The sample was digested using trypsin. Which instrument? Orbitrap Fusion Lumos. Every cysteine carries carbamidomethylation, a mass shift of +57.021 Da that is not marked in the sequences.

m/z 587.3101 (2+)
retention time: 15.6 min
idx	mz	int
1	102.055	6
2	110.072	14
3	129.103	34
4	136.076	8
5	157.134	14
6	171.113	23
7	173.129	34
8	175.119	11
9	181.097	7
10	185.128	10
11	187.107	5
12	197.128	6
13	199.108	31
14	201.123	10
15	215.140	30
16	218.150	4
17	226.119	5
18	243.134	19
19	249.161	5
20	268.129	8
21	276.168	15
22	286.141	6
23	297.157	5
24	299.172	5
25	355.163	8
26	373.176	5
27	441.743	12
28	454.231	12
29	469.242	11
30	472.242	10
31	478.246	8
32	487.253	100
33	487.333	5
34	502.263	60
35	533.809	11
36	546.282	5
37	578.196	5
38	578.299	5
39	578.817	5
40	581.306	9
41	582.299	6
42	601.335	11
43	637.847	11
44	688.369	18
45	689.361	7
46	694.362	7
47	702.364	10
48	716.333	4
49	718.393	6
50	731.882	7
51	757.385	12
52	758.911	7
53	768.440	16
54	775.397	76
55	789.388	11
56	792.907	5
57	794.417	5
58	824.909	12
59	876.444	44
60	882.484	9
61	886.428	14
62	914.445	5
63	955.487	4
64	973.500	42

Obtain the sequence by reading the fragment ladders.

Neutral mass 1172.606 Da (precursor m/z 587.3101, 2+).

Take water plus a proton (19.018) as the start and read the y series from the C-terminus:
y1 175.119: +156.101 = R
y2 276.168: +101.049 = T
y4 502.263: +226.095 = possibly E + P
y5 601.335: +99.072 = V
y6 688.369: +87.034 = S
y7 775.397: +87.028 = S
y8 876.444: +101.047 = T
y9 973.500: +97.056 = P
The last y ion falls 200.11 short of MH+, which corresponds to possibly L/I + S, or T + V

What the steps support is [gap 200.11]PTSSV[gap 226.095]TR; they leave the rest open.

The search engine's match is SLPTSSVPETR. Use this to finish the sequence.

Gap 200.11 -> SL (200.116)
Gap 226.095 -> PE (226.095)
Total: 1172.604 Da calculated, 1172.606 Da from the precursor.

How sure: 99%
Fragment matches: 487.253 -> y(9)(2+) | 775.397 -> y(7) | 502.263 -> y(4) | 876.444 -> y(8) | 973.500 -> y(9) | 173.129 -> a(2) | 199.108 -> internal PT | 171.113 -> internal PT-CO | 688.369 -> y(6) | 276.168 -> y(2) | 757.385 -> y(7)-H2O | 601.335 -> y(5) | 175.119 -> y(1) | 472.242 -> internal PTSSV | 201.123 -> b(2) | 478.246 -> y(9)-H2O(2+) | 268.129 -> internal PTS-H2O | 181.097 -> internal PT-H2O | 197.128 -> internal VP | 286.141 -> internal PTS | 102.055 -> imm E | 578.299 -> p-H2O(2+) | 373.176 -> internal PTSS | 187.107 -> internal SV | 955.487 -> y(9)-H2O